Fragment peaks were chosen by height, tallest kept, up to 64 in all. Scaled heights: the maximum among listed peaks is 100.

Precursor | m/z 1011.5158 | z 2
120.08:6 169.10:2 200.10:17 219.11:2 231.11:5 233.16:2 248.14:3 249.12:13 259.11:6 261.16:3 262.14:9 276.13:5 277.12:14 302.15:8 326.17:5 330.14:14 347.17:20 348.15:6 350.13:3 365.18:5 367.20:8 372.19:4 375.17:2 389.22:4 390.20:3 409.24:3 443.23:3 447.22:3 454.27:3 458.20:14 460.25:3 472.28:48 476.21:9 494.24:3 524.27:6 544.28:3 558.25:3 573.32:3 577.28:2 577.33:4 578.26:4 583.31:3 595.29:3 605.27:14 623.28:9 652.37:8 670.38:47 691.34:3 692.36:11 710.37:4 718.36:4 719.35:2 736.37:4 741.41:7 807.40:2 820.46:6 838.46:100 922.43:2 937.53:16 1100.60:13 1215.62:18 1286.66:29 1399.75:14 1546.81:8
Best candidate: EFAQFLADYVPAPTPIDK
Estimated confidence: 99%
Chemical formula: C96H140N20O28 | Theoretical neutral mass: 2021.0146 Da | Error: +1.2 ppm | Backbone bonds with an ion: 14 of 17 | Species: Dehalobacter restrictus | Residues the ladder does not order: E1-F2, P15-I16, D17-K18
Fragment ions: y8 (838.46) | y4 (472.28) | y6 (670.38) | y12 (1286.66) | FAQ internal (347.17) | y11 (1215.62) | AQ internal (200.10) | y9 (937.53) | b2 (277.12) | b5-H2O (605.27) | b4-H2O (458.20) | b3-H2O (330.14) | y13 (1399.75) | a2 (249.12) | y10 (1100.60) | b4 (476.21) | b5 (623.28) | y2 (262.14) | y6-H2O (652.37) | PAPT internal (367.20) | y14 (1546.81) | y7 (741.41) | PTPID internal (524.27) | b3 (348.15) | y8-H2O (820.46) | imm F (120.08) | b2-H2O (259.11) | PID internal (326.17) | QF internal (276.13) | b6 (736.37) | PAPTPI internal (577.33) | b6-H2O (718.36) | QFL internal (389.22) | y4-H2O (454.27) | FL internal (261.16) | FLAD internal (447.22) | AQFL internal (460.25) | PTPI internal (409.24) | a5 (595.29) | ADY internal (350.13) | QF-CO internal (248.14) | y5 (573.32) | FAQF internal (494.24) | b8 (922.43) | FA internal (219.11) | PA internal (169.10) | b7 (807.40) | FL-CO internal (233.16)

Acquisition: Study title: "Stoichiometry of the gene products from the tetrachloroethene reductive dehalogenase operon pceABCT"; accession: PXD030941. Organism of origin: Dehalobacter restrictus. The digest was prepared with trypsin. MS/MS on Orbitrap Exploris 480, fragmentation by HCD.